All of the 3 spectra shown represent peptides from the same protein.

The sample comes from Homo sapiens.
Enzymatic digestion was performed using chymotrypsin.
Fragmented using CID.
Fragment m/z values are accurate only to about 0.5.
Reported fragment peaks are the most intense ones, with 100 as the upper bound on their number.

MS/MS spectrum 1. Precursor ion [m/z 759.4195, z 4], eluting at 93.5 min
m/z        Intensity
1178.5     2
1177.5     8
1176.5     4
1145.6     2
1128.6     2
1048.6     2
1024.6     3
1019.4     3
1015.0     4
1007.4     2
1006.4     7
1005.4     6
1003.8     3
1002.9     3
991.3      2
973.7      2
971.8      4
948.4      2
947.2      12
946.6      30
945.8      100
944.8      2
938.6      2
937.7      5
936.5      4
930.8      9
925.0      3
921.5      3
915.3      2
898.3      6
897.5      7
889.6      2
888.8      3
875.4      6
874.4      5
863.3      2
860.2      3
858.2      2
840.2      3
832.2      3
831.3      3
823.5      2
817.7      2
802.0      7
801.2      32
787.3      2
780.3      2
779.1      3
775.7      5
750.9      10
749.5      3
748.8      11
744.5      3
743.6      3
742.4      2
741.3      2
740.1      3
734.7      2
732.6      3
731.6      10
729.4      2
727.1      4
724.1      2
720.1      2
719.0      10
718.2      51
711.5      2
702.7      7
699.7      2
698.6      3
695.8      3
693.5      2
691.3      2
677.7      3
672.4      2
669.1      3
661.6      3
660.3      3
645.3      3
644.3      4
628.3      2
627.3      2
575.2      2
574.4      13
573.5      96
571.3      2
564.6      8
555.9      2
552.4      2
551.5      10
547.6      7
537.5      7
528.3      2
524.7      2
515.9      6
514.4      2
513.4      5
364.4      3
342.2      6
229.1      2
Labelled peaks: y2 +PL = 229.1, y8 = 937.7, y12++ = 718.2, y16++ = 945.8, b10 = 1145.6, b10++ = 573.5, b14++ = 801.2, b10-H2O++ = 564.6, y8 isotope = 938.6
Sequence: TSRIIRSSEDPNEDIVERNIRIIVPL (confidence 99%)

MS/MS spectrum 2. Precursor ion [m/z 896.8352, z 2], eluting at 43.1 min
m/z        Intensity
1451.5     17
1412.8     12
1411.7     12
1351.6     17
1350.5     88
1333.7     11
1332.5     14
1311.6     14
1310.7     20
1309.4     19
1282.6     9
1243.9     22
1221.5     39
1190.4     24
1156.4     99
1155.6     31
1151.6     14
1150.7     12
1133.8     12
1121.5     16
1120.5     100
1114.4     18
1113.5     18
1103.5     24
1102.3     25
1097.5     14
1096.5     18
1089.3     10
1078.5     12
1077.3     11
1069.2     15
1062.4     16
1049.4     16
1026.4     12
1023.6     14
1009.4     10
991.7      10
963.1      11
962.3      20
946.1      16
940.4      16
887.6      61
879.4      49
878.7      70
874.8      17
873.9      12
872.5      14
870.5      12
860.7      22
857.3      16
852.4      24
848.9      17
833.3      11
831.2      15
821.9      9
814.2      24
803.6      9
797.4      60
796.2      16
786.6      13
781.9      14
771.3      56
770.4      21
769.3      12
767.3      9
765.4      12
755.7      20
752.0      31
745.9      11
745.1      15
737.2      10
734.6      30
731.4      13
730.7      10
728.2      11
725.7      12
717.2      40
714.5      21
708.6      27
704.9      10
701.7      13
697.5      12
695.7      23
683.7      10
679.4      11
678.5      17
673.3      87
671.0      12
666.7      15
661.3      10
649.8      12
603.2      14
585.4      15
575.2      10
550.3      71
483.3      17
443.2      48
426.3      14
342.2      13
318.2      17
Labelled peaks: y2 +C[+57.0215]Y = 342.2, y5 +TET = 673.3, y7 +SA = 831.2, y10 +DED = 1190.4, b5 = 603.2, b8 +DED = 962.3, b9 +S = 1049.4, b10 +A = 1120.5, b11 +T = 1221.5, b13 +ET = 1451.5, b4-NH3 = 426.3, a5 = 575.2, y3 or b4 = 443.2, b12-H2O or y11-H2O = 1332.5, y11 or b12 = 1350.5, precursor-H2O++ = 887.6, b8 isotope = 963.1, b10 isotope = 1121.5
Sequence: QSNIC[+57.0215]DEDSATETC[+57.0215]Y (confidence 99%)

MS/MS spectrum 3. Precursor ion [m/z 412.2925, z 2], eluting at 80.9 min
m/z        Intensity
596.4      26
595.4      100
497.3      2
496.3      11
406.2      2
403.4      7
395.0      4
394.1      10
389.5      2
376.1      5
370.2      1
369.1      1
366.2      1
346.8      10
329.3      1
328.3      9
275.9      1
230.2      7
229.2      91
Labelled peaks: y2 +PL = 229.2, y3 +V = 328.3, b4 = 496.3, b5 +V = 595.4, b6++ +P = 346.8, precursor-H2O++ = 403.4, b4 isotope = 497.3, b5 isotope = 596.4
Sequence: IRIIVPL (confidence 98%)

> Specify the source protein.
Immunoglobulin J chain (JCHAIN, P01591).

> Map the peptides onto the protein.
TSRIIRSSEDPNEDIVERNIRIIVPL (41-66), IRIIVPL (60-66), QSNICDEDSATETCY (110-124).

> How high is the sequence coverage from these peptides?
41 of 159 amino acid residues (26%).